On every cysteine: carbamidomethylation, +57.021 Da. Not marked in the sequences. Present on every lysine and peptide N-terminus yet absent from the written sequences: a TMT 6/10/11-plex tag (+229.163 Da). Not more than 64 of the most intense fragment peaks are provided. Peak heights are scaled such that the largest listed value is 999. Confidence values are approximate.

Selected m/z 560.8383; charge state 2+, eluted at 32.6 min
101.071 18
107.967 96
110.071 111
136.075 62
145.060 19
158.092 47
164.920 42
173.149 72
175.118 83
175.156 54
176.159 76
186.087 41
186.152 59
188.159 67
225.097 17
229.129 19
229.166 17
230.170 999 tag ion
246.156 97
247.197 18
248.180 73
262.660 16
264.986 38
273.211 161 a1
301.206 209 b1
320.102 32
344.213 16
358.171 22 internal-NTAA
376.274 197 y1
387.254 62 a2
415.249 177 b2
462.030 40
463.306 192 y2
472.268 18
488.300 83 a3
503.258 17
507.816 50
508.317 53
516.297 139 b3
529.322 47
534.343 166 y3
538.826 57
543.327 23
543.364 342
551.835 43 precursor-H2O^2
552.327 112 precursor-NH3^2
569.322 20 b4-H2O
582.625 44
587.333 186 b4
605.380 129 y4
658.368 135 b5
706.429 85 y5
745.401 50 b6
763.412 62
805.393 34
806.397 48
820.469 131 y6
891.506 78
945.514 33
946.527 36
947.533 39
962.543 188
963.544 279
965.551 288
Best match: ANTAASK 0.99
Modifications: only the fixed ones
Elemental formula: C42[13C]8H87N11[15N]2O15
Mass error: -3.0 ppm
Bonds covered: 6 of 6
Protein: EF-hand calcium-binding domain-containing protein 4B (Cracr2a, Q3UP38)
Location: 389-395
Protein's organism: Mus musculus
Order taken from the database: none

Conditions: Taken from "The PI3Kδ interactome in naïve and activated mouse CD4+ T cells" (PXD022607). The sample was obtained from Mus musculus. Sample details: material: CD4+ T cell blasts; extract: streptavidin affinity purification; mixed: p110δ-AviTag vs control pull-down, unstimulated vs TCR-stimulated. Protease used: trypsin. Setup: Q Exactive Plus, HCD.